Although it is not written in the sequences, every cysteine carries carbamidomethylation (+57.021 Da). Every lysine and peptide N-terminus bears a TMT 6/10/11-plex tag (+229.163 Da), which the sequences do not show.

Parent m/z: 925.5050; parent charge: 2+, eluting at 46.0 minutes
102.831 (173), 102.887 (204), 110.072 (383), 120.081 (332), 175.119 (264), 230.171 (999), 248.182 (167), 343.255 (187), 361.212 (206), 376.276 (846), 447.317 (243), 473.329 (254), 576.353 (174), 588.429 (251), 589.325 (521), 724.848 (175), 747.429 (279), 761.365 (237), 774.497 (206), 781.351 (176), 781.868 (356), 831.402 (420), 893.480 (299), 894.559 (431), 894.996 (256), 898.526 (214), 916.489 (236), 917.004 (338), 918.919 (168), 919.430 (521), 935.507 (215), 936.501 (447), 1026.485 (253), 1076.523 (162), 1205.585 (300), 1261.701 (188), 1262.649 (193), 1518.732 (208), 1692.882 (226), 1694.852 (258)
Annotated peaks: y1 = 376.276, y2 = 447.317, y3 = 576.353, y5 = 774.497, y10 = 1261.701, b1 = 361.212, b3 = 589.325, b5 = 761.365, b8 = 1076.523, precursor-H2O(2+) = 916.489, precursor-NH3(2+) = 917.004, cleaved tag = 230.171
Best candidate: MLDGDVTDVVEAK (confidence 0.99)
PTMs: only the fixed ones
Formula: C74[13C]8H138N16[15N]2O27S
Calculated monoisotopic mass: 1848.9909 Da
Bond coverage: 7 of 12
Observed mass: 1848.995 Da
Order not fixed by the main ion series: L2-D3, G4-D5, V6-D8

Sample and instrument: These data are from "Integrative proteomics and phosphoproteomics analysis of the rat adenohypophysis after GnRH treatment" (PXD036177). The analysed material came from Rattus norvegicus. Digestion protease: trypsin. Fragmentation: HCD; instrument: Q Exactive HF.